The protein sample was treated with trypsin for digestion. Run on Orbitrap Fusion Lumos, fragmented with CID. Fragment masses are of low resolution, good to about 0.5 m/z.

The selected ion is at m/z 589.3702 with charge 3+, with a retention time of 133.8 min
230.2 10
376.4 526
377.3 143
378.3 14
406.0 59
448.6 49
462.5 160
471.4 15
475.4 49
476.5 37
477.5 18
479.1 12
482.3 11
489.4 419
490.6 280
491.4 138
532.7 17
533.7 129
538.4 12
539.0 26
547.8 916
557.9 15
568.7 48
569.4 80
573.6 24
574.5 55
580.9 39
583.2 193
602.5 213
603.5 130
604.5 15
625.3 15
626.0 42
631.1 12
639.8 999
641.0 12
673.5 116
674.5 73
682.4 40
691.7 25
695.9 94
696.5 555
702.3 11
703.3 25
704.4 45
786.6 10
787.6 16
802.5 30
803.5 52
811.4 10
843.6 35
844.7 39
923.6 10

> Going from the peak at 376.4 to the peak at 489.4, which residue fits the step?
It works out to 113.0, which fits leucine or isoleucine (L/I) (residue mass 113.1).

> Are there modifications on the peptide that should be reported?
Yes, it is modified: a TMT 6/10/11-plex tag on the N-terminus and a TMT 6/10/11-plex tag on K12.

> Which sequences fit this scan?
(+229.16)-VHTDQIGLALLK(+229.16) (99%)

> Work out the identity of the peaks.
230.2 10 none
376.4 526 y1
377.3 143 y1 13C
378.3 14 none
406.0 59 b5++
448.6 49 none
462.5 160 b6++
471.4 15 none
475.4 49 none
476.5 37 none
477.5 18 none
479.1 12 none
482.3 11 none
489.4 419 y2
490.6 280 none
491.4 138 none
532.7 17 none
533.7 129 none
538.4 12 none
539.0 26 none
547.8 916 b8++
557.9 15 none
568.7 48 none
569.4 80 none
573.6 24 none
574.5 55 none
580.9 39 none
583.2 193 b9++
602.5 213 y3
603.5 130 none
604.5 15 none
625.3 15 none
626.0 42 none
631.1 12 none
639.8 999 b10++
641.0 12 none
673.5 116 y4
674.5 73 none
682.4 40 b4
691.7 25 none
695.9 94 b11++
696.5 555 none
702.3 11 none
703.3 25 none
704.4 45 none
786.6 10 none
787.6 16 none
802.5 30 none
803.5 52 none
811.4 10 none
843.6 35 y6
844.7 39 none
923.6 10 none

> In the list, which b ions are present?
b4, b5, b6, b8, b9, b10 and b11.

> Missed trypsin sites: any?
Zero.

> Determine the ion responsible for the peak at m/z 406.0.
That's b5++ at m/z 406.0, in other words the first 5 residues (VHTDQ), charge 2+.